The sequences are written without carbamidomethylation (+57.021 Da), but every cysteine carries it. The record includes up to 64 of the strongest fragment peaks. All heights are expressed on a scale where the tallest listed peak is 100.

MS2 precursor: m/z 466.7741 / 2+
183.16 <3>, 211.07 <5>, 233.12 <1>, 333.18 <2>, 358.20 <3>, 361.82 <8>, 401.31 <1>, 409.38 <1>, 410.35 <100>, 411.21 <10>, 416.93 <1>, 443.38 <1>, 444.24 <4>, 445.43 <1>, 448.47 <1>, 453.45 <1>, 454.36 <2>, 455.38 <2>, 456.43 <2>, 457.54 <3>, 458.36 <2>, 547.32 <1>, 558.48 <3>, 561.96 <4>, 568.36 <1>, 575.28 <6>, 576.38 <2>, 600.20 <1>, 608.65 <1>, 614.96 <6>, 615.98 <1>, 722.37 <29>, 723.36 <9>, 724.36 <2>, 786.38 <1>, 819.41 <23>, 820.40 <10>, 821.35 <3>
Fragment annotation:
333.18	y3
575.28	y5
722.37	y6
361.82	y6^2+
819.41	y7
410.35	y7^2+
211.07	b2
358.20	b3
786.38	b7
444.24	y4-18
183.16	a2
445.43	y4-18 13C
576.38	y5 13C
723.36	y6 13C
820.40	y7 13C
Best hit: LPFIESVK - possible, 50% or IPFIESVK - possible, 50%
These differ only by I and L, which have the same mass.
Observed mass: 931.534 Da

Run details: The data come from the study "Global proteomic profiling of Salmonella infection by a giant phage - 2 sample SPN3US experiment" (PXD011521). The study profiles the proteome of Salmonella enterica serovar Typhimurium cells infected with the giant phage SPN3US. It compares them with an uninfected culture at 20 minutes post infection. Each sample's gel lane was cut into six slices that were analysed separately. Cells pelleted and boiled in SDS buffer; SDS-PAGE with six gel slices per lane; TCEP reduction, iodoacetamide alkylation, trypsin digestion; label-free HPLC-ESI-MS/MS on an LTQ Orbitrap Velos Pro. The sample was digested using trypsin. Instrument: LTQ Orbitrap Velos. Fragment tolerance: 0.5 m/z.